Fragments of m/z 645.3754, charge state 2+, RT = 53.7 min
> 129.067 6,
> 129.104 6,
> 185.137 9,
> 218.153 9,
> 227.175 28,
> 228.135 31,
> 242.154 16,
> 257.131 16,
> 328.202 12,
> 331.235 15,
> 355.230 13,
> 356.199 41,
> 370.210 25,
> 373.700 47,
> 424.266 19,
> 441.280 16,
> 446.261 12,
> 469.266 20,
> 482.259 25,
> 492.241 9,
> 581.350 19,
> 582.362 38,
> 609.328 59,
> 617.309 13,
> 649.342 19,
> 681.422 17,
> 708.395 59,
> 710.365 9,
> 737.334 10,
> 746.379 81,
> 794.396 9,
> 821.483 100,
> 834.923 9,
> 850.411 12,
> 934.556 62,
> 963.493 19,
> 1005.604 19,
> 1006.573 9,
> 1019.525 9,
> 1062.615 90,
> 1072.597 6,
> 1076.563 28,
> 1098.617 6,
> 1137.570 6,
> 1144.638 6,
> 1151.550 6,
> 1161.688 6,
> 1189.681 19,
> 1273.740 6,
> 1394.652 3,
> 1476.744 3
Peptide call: GAVGALLVYDIAK (99%)
Mods: none
Calculated monoisotopic mass: 1288.7391 Da
Intensity explained: 56%
Bond coverage: 10 of 12
Precursor neutral mass: 1288.736 Da
Residues whose order the peaks leave open: G1-A2, A12-K13
Marked peaks: 129.067: b2+; 129.104: y1-H2O+; 218.153: y2+; 227.175: LL internal; 228.135: b3+; 328.202: a5+; 331.235: y3+; 356.199: b5+; 446.261: y4+; 581.350: y11++; 582.362: b7+; 609.328: y5+; 681.422: b8+; 708.395: y6+; 821.483: y7+; 934.556: y8+; 1005.604: y9+; 1062.615: y10+; 1072.597: b11+; 1161.688: y11+

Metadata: Enzyme: trypsin.